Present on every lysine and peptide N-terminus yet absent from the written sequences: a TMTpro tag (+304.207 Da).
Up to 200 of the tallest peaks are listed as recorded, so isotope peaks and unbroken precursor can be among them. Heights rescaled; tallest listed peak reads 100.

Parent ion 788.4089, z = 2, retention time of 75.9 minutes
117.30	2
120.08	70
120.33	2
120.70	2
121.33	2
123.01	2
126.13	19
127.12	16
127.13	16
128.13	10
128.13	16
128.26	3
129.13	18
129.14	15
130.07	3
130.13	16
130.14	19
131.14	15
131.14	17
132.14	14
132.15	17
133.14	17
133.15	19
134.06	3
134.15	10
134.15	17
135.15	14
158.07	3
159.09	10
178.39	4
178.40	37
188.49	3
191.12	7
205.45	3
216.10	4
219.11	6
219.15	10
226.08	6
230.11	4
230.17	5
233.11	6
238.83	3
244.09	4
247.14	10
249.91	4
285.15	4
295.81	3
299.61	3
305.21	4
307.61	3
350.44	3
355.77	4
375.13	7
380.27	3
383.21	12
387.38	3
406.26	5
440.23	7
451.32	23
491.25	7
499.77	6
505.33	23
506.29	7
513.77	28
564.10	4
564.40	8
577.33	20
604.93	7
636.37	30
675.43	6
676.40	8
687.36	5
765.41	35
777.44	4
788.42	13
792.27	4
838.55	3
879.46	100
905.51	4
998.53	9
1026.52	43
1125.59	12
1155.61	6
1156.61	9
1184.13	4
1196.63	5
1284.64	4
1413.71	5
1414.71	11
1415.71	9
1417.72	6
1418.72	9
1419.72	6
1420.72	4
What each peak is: 233.11 is y_2 +VD | 406.26 is b_1 +T | 505.33 is b_2 +V | 636.37 is b_3 +M | 765.41 is b_4 +E | 879.46 is b_5 +N | 1026.52 is b_6 +F | 1125.59 is b_7 +V | 1196.63 is b_8 +A | 998.53 is a_6 | 191.12 is internal AF-CO | 216.10 is internal EN-CO | 219.11 is internal AF | 219.15 is internal FV-CO | 226.08 is internal EN-H2O | 244.09 is internal EN | 247.14 is internal FV | 375.13 is internal MEN | 120.08 is Imm-F | 305.21 is cleaved tag | 126.13 is reporter ion | 127.12 is reporter ion | 127.13 is reporter ion | 128.13 is reporter ion | 128.13 is reporter ion | 129.13 is reporter ion | 129.14 is reporter ion | 130.13 is reporter ion | 130.14 is reporter ion | 131.14 is reporter ion | 131.14 is reporter ion | 132.14 is reporter ion | 132.15 is reporter ion | 133.14 is reporter ion | 133.15 is reporter ion | 134.15 is reporter ion | 134.15 is reporter ion | 135.15 is reporter ion
Ranked matches:
1) TVMENFVAFVD	0.99
Monoisotopic mass: 1574.7975 Da
Precursor error: +3.6 ppm
Organism: Bos taurus
Observed mass: 1574.803 Da

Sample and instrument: Source organism: Saccharomyces cerevisiae. Recorded for this sample: strain: W303; material: cells; genotype: wild type; medium: YEPD (yeast extract, peptone, glucose); method: TMT isobaric labelling. Digest: trypsin. Fragmentation by HCD.